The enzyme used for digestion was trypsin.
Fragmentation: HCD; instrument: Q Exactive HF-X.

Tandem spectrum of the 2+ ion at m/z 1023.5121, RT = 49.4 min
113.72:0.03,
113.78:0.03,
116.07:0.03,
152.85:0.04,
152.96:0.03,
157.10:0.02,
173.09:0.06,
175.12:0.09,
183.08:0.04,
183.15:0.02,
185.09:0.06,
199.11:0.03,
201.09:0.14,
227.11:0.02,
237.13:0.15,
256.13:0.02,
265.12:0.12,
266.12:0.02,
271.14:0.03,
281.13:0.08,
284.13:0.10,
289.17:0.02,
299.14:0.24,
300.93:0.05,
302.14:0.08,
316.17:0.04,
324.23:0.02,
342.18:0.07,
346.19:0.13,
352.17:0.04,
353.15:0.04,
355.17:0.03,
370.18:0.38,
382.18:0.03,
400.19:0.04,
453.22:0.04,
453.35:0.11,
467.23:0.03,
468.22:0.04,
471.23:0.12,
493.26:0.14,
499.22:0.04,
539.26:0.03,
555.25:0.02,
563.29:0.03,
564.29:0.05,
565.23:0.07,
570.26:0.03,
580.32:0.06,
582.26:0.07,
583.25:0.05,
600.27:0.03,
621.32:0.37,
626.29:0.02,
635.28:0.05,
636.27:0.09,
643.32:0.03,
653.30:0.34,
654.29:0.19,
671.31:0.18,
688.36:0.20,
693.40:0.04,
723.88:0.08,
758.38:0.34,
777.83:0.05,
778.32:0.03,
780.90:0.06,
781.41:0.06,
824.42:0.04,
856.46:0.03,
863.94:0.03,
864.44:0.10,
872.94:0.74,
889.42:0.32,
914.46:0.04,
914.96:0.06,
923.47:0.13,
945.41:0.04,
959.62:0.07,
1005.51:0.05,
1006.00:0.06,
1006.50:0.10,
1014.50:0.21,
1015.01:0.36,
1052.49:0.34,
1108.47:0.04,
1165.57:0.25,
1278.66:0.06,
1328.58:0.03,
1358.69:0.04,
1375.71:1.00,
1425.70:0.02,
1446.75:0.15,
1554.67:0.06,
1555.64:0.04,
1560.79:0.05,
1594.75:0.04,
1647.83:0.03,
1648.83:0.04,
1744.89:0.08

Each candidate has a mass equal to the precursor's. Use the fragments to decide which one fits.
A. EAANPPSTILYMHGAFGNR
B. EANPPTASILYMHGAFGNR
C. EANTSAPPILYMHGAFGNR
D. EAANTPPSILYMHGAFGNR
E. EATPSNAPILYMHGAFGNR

Best fit: E
Matching b and y ions: 14 for A, 14 for B, 17 for C, 14 for D and 27 for E.

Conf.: very strong
What each peak is:
  157.10 internal PS-CO
  173.09 a2
  175.12 y1
  183.08 b2-H2O
  185.09 internal PS
  199.11 internal TP
  201.09 b2
  281.13 internal PSN-H2O
  284.13 b3-H2O
  289.17 y2
  299.14 internal PSN
  302.14 b3
  324.23 internal PIL
  346.19 y3
  370.18 internal PSNA
  400.19 internal TPSN
  467.23 internal PSNAP
  468.22 b5-H2O
  493.26 y4
  564.29 y5
  580.32 internal PSNAPI
  582.26 b6-H2O
  583.25 b6-NH3
  600.27 b6
  621.32 y6
  643.32 a7
  653.30 b7-H2O
  671.31 b7
  688.36 y12²⁺
  723.88 y13²⁺
  758.38 y7
  780.90 y14²⁺
  781.41 y14²⁺ M+1
  824.42 y15²⁺
  863.94 y16-H2O²⁺
  864.44 y16-NH3²⁺
  872.94 y16²⁺
  889.42 y8
  914.46 y17-H2O²⁺
  914.96 y17-NH3²⁺
  923.47 y17²⁺
  1014.50 precursor-H2O²⁺
  1015.01 precursor-NH3²⁺
  1052.49 y9
  1165.57 y10
  1278.66 y11
  1358.69 y12-NH3
  1375.71 y12
  1425.70 b13
  1446.75 y13
  1560.79 y14
  1647.83 y15
  1648.83 y15 M+1
  1744.89 y16